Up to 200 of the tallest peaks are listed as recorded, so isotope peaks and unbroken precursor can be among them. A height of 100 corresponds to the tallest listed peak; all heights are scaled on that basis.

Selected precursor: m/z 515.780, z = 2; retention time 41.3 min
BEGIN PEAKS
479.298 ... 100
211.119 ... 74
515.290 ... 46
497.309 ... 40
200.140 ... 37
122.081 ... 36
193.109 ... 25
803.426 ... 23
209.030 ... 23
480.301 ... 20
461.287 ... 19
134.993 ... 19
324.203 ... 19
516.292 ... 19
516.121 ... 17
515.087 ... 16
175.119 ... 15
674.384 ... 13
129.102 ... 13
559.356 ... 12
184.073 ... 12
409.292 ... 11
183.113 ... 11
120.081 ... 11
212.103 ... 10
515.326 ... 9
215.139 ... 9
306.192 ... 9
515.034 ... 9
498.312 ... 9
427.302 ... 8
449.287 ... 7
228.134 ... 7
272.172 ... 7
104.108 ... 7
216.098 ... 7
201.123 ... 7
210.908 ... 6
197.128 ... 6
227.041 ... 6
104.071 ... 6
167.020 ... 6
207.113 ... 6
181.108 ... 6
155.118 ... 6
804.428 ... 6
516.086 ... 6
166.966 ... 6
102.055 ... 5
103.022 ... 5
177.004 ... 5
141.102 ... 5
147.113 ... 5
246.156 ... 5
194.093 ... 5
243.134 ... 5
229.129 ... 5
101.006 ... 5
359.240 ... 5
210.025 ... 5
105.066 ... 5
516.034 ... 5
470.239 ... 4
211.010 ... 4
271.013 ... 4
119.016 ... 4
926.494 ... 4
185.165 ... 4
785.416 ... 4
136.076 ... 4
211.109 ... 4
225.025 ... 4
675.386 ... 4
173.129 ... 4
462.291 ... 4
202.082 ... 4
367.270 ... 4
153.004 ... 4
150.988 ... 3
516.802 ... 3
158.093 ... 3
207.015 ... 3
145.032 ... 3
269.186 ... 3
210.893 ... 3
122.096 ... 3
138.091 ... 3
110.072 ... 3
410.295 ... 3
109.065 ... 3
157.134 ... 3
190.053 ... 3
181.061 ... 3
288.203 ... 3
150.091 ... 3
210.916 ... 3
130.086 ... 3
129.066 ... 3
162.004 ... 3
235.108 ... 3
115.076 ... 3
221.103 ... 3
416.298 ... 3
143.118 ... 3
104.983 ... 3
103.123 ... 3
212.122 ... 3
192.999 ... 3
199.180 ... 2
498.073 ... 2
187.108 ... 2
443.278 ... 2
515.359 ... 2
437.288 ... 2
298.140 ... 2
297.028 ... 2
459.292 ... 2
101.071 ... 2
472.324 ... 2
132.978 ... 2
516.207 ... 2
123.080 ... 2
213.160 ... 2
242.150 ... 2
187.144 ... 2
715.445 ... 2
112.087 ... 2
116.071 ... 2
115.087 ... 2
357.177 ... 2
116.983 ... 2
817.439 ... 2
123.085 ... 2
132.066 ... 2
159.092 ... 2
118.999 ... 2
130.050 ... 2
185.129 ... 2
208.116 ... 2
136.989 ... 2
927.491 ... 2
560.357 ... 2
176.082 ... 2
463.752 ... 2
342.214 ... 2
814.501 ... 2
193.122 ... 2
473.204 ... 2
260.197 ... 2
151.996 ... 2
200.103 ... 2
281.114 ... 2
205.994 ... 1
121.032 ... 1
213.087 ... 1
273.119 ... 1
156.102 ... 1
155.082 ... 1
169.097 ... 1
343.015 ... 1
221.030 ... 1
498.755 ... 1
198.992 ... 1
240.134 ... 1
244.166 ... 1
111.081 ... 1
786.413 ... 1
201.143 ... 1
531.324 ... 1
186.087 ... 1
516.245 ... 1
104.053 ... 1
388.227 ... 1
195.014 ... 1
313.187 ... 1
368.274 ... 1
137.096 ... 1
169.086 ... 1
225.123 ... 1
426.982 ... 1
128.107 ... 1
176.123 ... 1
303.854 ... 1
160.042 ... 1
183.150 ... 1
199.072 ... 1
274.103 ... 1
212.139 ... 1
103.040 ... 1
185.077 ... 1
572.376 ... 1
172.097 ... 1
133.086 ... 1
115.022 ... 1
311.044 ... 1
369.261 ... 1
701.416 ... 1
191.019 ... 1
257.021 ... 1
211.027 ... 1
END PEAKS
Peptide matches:
- NLEDSLLAR	99%
Calculated monoisotopic mass: 1029.5455 Da
Backbone bonds with an ion: 7 of 8
Precursor neutral mass: 1029.545 Da
Peak annotations: y(1)+ 175.119; y(2)+ 246.156; y(3)+ 359.240; y(4)+ 472.324; y(5)+ 559.356; y(6)+ 674.384; y(7)+ 803.426; b(2)+ 228.134; b(3)+ 357.177; y(1)-NH3+ 158.093; y(2)-NH3+ 229.129; y(3)-NH3+ 342.214; b(2)-NH3+ 211.109; a(2)+ 200.140; imm E 102.055; imm R-NH3 112.087; y(1)+ iso1 176.123; a(2)+ iso1 201.143; y(5)+ iso1 560.357; y(6)+ iso1 675.386; y(7)+ iso1 804.428

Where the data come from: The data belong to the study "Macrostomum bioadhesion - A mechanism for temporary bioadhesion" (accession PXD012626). Sample origin: Macrostomum lignano. The protease here was trypsin. Setup: Q Exactive, HCD.